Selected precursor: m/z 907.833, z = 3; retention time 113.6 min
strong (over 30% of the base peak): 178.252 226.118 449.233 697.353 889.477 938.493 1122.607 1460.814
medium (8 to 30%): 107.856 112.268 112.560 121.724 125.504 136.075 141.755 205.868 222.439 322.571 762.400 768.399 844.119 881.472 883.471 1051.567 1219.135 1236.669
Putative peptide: TGVAVASFLQSVTPQLALGLETLYSR (confidence 60%)
Observed mass: 2720.477 Da
Ions assigned:
* 938.493 = y8
* 1122.607 = y10
* 1460.814 = y13
* 1051.567 = y9
* 768.399 = y6
* 881.472 = y7
* 136.075 = imm. Y

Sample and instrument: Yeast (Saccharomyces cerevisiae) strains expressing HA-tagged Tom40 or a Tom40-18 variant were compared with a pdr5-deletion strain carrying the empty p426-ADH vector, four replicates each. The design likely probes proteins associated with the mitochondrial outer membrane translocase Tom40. Cleaved with trypsin. Fragmentation was done with HCD.